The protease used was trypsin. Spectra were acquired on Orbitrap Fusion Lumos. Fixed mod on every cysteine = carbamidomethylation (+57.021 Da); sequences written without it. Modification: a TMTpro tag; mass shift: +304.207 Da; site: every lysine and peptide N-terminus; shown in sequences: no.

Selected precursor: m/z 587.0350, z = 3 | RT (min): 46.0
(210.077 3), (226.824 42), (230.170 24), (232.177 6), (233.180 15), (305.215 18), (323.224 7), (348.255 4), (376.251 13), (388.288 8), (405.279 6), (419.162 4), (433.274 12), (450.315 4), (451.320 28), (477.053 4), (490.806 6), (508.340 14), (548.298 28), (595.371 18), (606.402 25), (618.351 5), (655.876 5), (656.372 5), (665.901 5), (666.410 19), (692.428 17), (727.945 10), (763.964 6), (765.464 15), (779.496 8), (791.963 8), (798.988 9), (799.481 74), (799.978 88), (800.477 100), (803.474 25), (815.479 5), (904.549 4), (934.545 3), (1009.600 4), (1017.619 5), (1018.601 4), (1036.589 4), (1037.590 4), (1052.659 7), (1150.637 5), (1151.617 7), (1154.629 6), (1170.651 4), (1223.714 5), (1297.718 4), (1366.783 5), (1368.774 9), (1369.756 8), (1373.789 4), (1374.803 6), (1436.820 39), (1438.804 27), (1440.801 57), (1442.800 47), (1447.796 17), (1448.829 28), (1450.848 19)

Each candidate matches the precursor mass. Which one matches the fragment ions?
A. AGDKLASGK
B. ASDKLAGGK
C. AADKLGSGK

AGDKLASGK, choice A. b and y ions with a match: 11 for A, 4 for B and 6 for C.

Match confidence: almost certain
Identified fragments:
305.22 tag ion
348.26 a1
376.25 b1
405.28 a2
433.27 b2
451.32 y1
490.81 b4^2
508.34 y2
548.30 b3
595.37 y3
606.40 y6^2
666.41 y4
692.43 y8^2
779.50 y5